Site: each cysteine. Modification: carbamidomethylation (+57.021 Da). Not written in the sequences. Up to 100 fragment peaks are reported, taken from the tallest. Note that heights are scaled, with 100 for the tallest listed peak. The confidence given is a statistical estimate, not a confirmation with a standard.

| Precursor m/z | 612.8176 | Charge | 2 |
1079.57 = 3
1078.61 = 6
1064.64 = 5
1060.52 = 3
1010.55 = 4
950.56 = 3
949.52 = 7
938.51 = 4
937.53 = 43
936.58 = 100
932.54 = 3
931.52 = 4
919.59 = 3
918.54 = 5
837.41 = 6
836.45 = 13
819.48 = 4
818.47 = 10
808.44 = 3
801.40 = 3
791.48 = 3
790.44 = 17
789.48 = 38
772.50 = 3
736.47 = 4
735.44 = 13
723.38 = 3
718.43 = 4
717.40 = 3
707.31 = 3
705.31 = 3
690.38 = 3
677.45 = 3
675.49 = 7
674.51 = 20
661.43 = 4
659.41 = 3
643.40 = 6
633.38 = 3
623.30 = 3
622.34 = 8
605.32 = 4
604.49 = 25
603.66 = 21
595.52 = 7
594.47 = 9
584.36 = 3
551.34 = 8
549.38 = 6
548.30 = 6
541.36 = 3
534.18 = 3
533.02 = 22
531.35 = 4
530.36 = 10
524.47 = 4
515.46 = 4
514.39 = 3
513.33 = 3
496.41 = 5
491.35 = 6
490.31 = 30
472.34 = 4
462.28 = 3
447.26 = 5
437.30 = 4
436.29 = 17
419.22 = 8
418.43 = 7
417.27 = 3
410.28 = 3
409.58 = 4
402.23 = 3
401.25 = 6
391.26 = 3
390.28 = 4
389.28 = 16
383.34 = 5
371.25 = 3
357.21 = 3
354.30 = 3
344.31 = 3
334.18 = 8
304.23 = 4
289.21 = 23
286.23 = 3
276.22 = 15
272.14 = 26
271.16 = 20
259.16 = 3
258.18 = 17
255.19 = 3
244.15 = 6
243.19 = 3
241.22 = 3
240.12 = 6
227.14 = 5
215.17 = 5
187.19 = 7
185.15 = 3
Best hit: CKFDAITLEK [99%]
Molecular formula: C54H89N13O17S
Explained intensity: 65%
Backbone bonds with an ion: 9 of 9
Ion assignments:
y2: 276.22
y3: 389.28
y4: 490.31
y6: 674.51
y7: 789.48
y8: 936.58
y9: 1064.64
y9 2+: 533.02
b2: 289.21
b3: 436.29
b4: 551.34
b5: 622.34
b6: 735.44
b7: 836.45
b8: 949.52
b9: 1078.61
y2-H2O: 258.18
y4-H2O: 472.34
y7-NH3: 772.50
y8-H2O: 918.54
b2-H2O: 271.16
b2-NH3: 272.14
b3-NH3: 419.22
b6-H2O: 717.40
b6-NH3: 718.43
b7-H2O: 818.47
b8-H2O: 931.52
y3 13C: 390.28
b3 13C: 437.30
y4 13C: 491.35
b5 13C: 623.30
y6 13C: 675.49
b6 13C: 736.47
y7 13C: 790.44
b7 13C: 837.41
y8 13C: 937.53
b8 13C: 950.56
b9 13C: 1079.57

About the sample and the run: The sample: organism: enrichment culture (Acetobacterium wieringae and Comamonas sp.); material: cells; medium: H2/bicarbonate minimal medium; treatment: isoprene; time: 10 days. Cleavage enzyme: trypsin. Setup: Orbitrap Fusion Lumos, HCD. Fragment tolerance: 0.5 m/z.